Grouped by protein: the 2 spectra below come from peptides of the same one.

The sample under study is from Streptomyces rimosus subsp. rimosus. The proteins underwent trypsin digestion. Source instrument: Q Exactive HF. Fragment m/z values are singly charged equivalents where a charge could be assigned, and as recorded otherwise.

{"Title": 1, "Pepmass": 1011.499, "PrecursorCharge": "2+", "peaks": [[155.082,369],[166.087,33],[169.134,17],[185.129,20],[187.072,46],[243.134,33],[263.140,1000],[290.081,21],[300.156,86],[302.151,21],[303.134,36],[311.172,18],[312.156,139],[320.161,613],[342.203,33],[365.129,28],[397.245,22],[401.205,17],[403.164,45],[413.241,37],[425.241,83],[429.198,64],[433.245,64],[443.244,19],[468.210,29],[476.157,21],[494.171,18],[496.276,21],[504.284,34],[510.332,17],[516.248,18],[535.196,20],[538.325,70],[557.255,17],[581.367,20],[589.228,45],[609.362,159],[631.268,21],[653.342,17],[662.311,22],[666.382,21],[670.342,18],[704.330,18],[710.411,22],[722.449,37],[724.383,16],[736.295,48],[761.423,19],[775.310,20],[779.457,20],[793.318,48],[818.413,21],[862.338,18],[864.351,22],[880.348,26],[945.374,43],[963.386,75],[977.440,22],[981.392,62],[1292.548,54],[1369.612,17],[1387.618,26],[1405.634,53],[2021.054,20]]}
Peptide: DALEC[Carbamidomethyl]FGSTPVDLLAIGPF
Probability correct: 99%
Explained peaks: 166.09 y1 | 263.14 y2 | 320.16 y3 | 433.25 y4 | 504.28 y5 | 187.07 b2 | 300.16 b3 | 429.20 b4 | 589.23 b5 | 736.30 b6 | 793.32 b7 | 880.35 b8 | 981.39 b9 | 1292.55 b12 | 1405.63 b13 | 302.15 y3-H2O | 775.31 b7-H2O | 862.34 b8-H2O | 963.39 b9-H2O | 1387.62 b13-H2O | 401.21 a4 | 155.08 internal GP | 185.13 internal AL | 243.13 internal LE | 290.08 internal EC[Carbamidomethyl] | 312.16 internal PVD | 342.20 internal DLL | 365.13 internal C[Carbamidomethyl]FG | 403.16 internal LEC[Carbamidomethyl] | 413.24 internal DLLA | 425.24 internal PVDL | 494.17 internal EC[Carbamidomethyl]FG | 538.33 internal PVDLL | 609.36 internal PVDLLA

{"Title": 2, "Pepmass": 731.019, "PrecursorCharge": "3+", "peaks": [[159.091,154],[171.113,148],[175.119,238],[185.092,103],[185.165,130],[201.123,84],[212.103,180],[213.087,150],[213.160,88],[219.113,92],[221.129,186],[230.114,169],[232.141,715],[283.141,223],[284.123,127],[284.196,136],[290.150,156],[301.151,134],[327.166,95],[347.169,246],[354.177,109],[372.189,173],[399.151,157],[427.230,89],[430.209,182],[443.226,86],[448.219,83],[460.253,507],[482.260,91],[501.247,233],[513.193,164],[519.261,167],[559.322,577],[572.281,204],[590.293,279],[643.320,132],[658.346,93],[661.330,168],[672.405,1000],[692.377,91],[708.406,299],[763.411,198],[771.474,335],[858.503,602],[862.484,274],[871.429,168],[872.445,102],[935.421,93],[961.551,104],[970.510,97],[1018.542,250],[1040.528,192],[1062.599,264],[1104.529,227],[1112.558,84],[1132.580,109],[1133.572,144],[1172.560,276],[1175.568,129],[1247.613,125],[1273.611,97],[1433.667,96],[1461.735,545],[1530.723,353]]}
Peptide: AASAAFAAPDADNC[Carbamidomethyl]SVLVLDGR
Probability correct: 99%
Explained peaks: 175.12 y1 | 232.14 y2 | 347.17 y3 | 460.25 y4 | 559.32 y5 | 672.41 y6 | 771.47 y7 | 858.50 y8 | 1018.54 y9 | 1132.58 y10 | 1247.61 y11 | 1433.67 y13 | 1530.72 y14 | 230.11 b3 | 301.15 b4 | 372.19 b5 | 519.26 b6 | 590.29 b7 | 661.33 b8 | 443.23 y4-NH3 | 212.10 b3-H2O | 283.14 b4-H2O | 354.18 b5-H2O | 501.25 b6-H2O | 572.28 b7-H2O | 643.32 b8-H2O | 185.09 internal PD-CO | 185.17 internal VL-CO | 213.09 internal PD | 213.16 internal VL | 219.11 internal AF | 284.12 internal APD | 290.15 internal AAF | 399.15 internal PDAD | 513.19 internal PDADN

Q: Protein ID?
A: Decarbamoylnovobiocin carbamoyltransferase (novN, A0ABY3YVV6).

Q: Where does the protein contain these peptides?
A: AASAAFAAPDADNCSVLVLDGR (129-150), DALECFGSTPVDLLAIGPF (519-537).

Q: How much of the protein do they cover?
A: Together they cover 41 out of 598 residues (7%).